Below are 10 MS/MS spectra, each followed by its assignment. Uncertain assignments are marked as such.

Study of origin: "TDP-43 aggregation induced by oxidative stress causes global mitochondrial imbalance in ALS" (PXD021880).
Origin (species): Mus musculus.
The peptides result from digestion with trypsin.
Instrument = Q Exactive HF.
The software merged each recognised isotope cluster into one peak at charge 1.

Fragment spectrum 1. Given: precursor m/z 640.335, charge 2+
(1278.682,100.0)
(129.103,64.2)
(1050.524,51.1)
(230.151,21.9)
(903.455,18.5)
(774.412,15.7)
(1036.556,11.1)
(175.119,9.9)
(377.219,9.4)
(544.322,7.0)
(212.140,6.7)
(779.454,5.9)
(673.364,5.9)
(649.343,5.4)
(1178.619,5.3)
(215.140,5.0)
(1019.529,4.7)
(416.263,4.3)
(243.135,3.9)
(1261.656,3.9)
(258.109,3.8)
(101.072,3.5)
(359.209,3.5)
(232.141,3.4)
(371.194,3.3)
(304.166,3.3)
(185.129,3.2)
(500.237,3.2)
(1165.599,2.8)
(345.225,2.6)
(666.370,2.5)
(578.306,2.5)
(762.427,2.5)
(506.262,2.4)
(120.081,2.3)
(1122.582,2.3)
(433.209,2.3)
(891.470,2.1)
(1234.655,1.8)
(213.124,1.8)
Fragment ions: nothing assigned
Top hit: none found

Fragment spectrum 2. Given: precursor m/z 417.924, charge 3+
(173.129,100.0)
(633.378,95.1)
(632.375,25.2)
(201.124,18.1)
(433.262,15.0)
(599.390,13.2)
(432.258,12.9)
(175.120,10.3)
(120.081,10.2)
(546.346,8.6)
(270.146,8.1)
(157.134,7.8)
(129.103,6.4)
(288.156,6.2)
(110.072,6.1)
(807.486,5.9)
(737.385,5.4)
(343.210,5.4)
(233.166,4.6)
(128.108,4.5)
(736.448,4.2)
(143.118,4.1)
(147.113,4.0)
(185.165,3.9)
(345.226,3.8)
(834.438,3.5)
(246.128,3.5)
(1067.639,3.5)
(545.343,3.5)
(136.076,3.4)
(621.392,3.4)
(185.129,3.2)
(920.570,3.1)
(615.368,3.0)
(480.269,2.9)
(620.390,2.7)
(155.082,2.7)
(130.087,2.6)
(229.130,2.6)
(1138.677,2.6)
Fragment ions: 599.390 (y5) | 120.081 (immonium F) | 157.134 (a2) | 129.103 (y1-H2O) | 110.072 (immonium H) | 807.486 (y7) | 736.448 (y6) | 147.113 (y1) | 1067.639 (y9) | 185.129 (b2) | 920.570 (y8) | 130.087 (y1-NH3) | 1138.677 (y10)
Top hit: LAFIAHPK[+57.0215]LGK - leaning, 70% or something unlisted - doubtful, 30%

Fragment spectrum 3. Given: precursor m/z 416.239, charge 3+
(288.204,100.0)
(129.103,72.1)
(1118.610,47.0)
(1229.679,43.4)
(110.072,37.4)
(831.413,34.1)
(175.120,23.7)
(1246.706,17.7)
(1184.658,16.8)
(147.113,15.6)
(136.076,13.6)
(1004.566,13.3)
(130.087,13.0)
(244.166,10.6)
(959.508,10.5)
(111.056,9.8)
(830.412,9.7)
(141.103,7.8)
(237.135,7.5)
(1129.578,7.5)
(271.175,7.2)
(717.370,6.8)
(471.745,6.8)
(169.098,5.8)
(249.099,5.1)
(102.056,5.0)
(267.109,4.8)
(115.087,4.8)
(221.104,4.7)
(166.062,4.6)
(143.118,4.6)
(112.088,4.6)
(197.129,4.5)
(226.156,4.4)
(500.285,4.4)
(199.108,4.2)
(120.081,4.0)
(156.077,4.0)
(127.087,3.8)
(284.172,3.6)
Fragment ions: 288.204 (y2) | 1118.610 (y8) | 175.120 (y1) | 1246.706 (precursor) | 136.076 (immonium Y) | 1004.566 (y7) | 959.508 (b7) | 271.175 (y2-NH3) | 471.745 (b7-NH3^2+) | 112.088 (immonium R-NH3) | 500.285 (y4)
Top hit: KNK[+57.0215]YRPDLR - leaning, 70% or something unlisted - doubtful, 30%

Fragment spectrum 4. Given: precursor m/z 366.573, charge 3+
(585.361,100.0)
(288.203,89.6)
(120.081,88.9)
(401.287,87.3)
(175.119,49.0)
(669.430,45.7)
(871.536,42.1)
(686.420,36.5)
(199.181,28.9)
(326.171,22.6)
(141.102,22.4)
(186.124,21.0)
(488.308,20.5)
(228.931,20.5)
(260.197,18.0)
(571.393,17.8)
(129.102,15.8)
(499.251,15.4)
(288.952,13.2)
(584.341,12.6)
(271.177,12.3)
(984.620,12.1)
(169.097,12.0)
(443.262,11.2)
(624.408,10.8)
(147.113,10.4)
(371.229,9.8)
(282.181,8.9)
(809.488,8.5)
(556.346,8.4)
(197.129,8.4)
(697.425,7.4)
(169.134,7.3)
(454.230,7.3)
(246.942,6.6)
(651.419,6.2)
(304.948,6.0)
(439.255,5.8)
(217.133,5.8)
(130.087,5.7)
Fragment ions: 288.203 (y2) | 401.287 (y3) | 175.119 (y1) | 669.430 (a6) | 871.536 (y7) | 686.420 (y6) | 199.181 (a2) | 571.393 (y5) | 584.341 (b5) | 271.177 (y2-NH3) | 984.620 (y8) | 556.346 (a5) | 697.425 (b6)
Top hit: LIK[+57.0215]DGLIIR - leaning, 75% or something unlisted - doubtful, 25%

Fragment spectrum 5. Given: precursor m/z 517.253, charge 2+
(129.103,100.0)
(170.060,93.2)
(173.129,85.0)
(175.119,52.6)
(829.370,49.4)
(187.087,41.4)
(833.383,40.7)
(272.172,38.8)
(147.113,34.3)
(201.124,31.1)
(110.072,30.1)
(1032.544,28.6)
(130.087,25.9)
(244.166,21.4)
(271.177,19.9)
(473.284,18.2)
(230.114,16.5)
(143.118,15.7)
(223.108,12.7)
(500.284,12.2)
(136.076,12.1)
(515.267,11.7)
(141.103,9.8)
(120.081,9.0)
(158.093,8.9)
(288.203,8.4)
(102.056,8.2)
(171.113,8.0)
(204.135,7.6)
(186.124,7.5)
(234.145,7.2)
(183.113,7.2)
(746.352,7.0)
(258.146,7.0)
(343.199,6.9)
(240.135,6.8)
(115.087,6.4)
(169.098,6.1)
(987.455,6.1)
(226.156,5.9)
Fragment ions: 129.103 (y1-H2O) | 173.129 (a2) | 833.383 (y8) | 147.113 (y1) | 201.124 (b2) | 130.087 (y1-NH3) | 244.166 (y2) | 515.267 (y4) | 183.113 (b2-H2O) | 746.352 (y7) | 258.146 (internal LSG) | 240.135 (internal LSG-H2O) | 226.156 (y2-H2O)
Top hit: SLSGSSPC[+71.0371]PK - leaning, 75% or something unlisted - doubtful, 25%

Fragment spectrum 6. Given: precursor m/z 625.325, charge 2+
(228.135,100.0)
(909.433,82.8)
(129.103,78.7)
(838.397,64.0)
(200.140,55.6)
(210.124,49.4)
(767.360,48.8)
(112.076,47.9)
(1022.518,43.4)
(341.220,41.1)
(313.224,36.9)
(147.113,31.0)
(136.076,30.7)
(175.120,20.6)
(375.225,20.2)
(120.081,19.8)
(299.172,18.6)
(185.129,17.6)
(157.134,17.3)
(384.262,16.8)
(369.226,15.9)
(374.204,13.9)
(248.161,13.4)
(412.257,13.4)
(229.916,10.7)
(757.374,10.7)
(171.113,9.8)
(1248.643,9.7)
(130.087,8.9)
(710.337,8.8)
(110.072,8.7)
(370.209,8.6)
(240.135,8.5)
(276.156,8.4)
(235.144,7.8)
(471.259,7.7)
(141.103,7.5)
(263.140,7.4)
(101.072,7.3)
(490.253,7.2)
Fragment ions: 228.135 (b2) | 909.433 (y9) | 129.103 (a1) | 838.397 (y8) | 200.140 (a2) | 210.124 (b2-H2O) | 767.360 (y7) | 1022.518 (y10) | 341.220 (b3) | 313.224 (a3) | 147.113 (y1) | 136.076 (immonium Y) | 375.225 (y3) | 299.172 (b7^2+) | 185.129 (internal AL) | 157.134 (internal AL-CO) | 384.262 (a4) | 412.257 (b4) | 130.087 (y1-NH3) | 710.337 (y6) | 276.156 (y2) | 490.253 (y4)
Top hit: [+27.9949]-KALAAGGYDVEK - leaning, 80% or K[+27.9949]ALAAGGYDVEK - doubtful, 10% or something unlisted - doubtful, 10%

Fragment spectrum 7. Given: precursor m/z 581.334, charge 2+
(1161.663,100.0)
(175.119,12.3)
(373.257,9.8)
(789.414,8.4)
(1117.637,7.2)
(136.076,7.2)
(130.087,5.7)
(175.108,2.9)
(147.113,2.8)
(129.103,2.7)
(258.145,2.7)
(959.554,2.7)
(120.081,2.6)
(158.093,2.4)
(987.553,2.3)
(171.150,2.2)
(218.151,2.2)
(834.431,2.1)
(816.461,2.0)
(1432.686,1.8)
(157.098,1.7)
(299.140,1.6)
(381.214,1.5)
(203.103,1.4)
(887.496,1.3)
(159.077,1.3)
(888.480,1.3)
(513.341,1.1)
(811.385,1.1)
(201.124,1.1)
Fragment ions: 1161.663 (precursor) | 175.119 (y1) | 373.257 (y3) | 789.414 (b8) | 258.145 (b3) | 959.554 (a10) | 158.093 (y1-NH3) | 987.553 (b10) | 816.461 (y7-NH3) | 887.496 (y8-NH3) | 159.077 (b2) | 888.480 (b9)
Top hit: TGVAPIIDVVR with a sodium ion in place of a proton (+21.982 Da); the site is not settled - fairly confident, 90%

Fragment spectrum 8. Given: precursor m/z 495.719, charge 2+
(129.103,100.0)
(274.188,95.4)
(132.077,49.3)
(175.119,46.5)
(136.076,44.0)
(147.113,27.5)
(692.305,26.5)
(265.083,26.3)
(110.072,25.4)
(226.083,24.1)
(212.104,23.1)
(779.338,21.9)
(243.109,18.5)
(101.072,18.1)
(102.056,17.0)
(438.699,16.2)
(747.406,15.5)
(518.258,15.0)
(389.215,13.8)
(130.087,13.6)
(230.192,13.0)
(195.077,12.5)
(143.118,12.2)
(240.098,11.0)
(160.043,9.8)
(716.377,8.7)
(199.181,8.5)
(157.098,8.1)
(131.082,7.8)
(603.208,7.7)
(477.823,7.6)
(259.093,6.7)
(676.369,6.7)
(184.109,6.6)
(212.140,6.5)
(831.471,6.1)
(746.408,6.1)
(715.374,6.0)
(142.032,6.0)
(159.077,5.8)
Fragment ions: 274.188 (y2) | 175.119 (y1) | 692.305 (y5) | 212.104 (b2) | 779.338 (y6) | 102.056 (immonium E) | 438.699 (y7^2+) | 518.258 (y4) | 389.215 (y3) | 195.077 (b2-NH3) | 603.208 (internal PSC[+71.0371]ED) | 184.109 (a2)
Top hit: NPSC[+71.0371]EDVR - fairly confident, 90%

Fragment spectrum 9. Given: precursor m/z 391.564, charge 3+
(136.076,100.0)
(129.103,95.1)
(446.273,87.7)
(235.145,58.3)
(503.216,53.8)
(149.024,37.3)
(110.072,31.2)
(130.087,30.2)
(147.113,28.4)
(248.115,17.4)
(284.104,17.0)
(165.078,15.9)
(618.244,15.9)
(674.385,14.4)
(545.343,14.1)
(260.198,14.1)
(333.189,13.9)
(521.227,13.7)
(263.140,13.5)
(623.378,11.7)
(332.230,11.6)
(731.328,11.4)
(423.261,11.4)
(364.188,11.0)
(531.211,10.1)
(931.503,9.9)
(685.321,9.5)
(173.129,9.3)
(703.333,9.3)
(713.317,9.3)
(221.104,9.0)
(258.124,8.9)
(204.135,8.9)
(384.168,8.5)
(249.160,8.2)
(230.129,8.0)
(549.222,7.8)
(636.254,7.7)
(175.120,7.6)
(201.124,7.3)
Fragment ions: 129.103 (y1-H2O) | 130.087 (y1-NH3) | 147.113 (y1) | 674.385 (y5) | 332.230 (y2) | 931.503 (y7)
Top hit: LKAWNDIK[+57.0215]K - doubtful, 35% or something unlisted - leaning, 65%

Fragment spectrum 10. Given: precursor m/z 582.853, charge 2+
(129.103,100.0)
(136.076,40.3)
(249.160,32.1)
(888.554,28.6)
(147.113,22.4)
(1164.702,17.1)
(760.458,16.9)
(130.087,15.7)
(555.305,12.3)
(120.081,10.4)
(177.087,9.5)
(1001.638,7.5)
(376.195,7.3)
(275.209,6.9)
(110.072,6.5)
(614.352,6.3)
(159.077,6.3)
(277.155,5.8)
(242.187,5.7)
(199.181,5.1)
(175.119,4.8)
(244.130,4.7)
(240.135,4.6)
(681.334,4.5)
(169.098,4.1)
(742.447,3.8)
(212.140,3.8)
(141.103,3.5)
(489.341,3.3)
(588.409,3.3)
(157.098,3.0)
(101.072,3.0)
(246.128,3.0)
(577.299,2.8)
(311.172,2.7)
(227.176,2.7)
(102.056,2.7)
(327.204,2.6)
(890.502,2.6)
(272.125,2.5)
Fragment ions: 129.103 (y1-H2O) | 136.076 (immonium Y) | 249.160 (a2) | 888.554 (y7) | 147.113 (y1) | 1164.702 (precursor) | 760.458 (y6) | 130.087 (y1-NH3) | 1001.638 (y8) | 275.209 (y2) | 277.155 (b2) | 242.187 (internal LK) | 244.130 (internal D[+57.0215]V-CO) | 742.447 (y6-H2O) | 489.341 (y4) | 588.409 (y5) | 577.299 (b4) | 890.502 (b7) | 272.125 (internal D[+57.0215]V)
Top hit: YLKD[+57.0215]VTLKK - leaning, 75% or something unlisted - doubtful, 25%